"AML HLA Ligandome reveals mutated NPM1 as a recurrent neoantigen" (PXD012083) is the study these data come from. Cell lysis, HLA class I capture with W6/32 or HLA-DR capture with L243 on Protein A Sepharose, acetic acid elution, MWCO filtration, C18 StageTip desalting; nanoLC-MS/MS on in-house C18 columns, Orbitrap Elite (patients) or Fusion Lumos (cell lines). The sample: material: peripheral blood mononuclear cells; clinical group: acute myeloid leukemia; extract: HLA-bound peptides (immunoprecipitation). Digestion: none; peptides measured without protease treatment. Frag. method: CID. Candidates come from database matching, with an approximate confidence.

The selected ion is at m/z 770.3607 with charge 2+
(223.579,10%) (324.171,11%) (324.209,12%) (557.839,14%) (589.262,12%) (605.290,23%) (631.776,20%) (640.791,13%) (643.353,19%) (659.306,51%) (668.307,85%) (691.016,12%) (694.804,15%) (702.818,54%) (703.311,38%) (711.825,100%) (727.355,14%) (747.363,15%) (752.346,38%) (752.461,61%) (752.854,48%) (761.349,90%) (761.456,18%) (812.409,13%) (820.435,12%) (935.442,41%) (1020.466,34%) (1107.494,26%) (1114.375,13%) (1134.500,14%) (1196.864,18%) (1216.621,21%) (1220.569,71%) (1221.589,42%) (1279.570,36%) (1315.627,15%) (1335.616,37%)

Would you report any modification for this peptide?
The answer is no.

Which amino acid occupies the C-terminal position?
V, that is, valine.

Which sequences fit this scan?
FLNTEDKGDSLDSV 0.99

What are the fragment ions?
711.825 = b13++, 761.349 = parent-H2O++, 668.307 = b12++, 1220.569 = b11, 702.818 = b13-H2O++, 659.306 = b12-H2O++, 935.442 = y9, 703.311 = b13-NH3++, 1335.616 = b12, 1279.570 = y12, 1020.466 = b9, 1107.494 = b10, 605.290 = b5, 631.776 = y12-NH3++

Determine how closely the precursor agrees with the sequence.
Referenced to the computed m/z of 770.3623, the error is -2.1 ppm.

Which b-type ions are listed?
b5, b9, b10, b11, b12 and b13.

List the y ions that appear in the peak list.
y9 and y12.